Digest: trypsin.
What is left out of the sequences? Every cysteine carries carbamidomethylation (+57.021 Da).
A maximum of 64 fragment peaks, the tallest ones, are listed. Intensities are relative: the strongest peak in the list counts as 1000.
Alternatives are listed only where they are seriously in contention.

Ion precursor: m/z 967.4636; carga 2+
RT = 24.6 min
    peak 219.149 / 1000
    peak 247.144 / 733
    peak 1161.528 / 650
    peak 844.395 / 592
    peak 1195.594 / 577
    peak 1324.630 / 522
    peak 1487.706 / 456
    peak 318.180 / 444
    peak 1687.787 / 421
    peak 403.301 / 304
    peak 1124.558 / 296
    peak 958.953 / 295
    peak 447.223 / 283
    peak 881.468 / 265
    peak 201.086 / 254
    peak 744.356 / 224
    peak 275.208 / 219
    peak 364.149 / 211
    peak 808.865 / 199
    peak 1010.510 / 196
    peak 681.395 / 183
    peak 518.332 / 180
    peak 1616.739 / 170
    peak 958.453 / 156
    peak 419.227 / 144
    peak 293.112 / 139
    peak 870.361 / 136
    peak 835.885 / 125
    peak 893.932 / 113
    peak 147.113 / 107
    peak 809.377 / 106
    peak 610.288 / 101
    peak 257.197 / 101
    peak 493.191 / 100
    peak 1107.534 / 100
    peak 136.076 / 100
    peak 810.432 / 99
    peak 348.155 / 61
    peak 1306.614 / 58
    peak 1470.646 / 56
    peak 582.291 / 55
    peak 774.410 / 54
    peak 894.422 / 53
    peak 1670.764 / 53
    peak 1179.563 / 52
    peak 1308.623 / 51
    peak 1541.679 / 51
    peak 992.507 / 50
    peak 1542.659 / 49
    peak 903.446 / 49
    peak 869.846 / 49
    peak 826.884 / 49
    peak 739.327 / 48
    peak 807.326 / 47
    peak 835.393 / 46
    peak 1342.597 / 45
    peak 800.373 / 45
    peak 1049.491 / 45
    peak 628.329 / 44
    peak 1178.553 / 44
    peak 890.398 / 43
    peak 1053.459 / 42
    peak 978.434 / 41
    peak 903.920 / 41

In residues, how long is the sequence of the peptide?
Length: 16 residues.

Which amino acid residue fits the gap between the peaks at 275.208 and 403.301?
Gap: 128.093 | Match: lysine (K) | Residue mass: 128.095

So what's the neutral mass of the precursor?
1932.913 Da, found by subtracting 1.00728 from the m/z and multiplying the difference by 2.

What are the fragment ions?
136.076 Imm-Y, 147.113 y1, 201.086 internal-AE, 219.149 a2, 247.144 b2, 257.197 y2-H2O, 275.208 y2, 293.112 internal-EY, 318.180 b3, 364.149 internal-AEY, 403.301 y3, 419.227 a4, 447.223 b4, 493.191 internal-AEYE, 518.332 y4, 582.291 a5, 610.288 b5, 681.395 y5, 739.327 b6, 744.356 y12²⁺, 800.373 y13-NH3²⁺, 808.865 y13²⁺, 810.432 y6, 835.393 y14-H2O²⁺, 835.885 y14-NH3²⁺, 844.395 y14²⁺, 881.468 y7, 893.932 y15²⁺, 894.422 b15²⁺, 958.453 p-H2O²⁺, 958.953 p-NH3²⁺, 992.507 y8-H2O, 1010.510 y8, 1053.459 b9, 1107.534 y9-NH3, 1124.558 y9, 1178.553 y10-NH3, 1179.563 y10-NH3 M+1, 1195.594 y10, 1306.614 y11-H2O, 1324.630 y11, 1470.646 y12-NH3, 1487.706 y12, 1616.739 y13, 1670.764 y14-NH3, 1687.787 y14

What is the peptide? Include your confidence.
FVAEYEANEAEYDKKK - almost certain, 99%

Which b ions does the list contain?
b2, b3, b4, b5, b6, b9 and b15.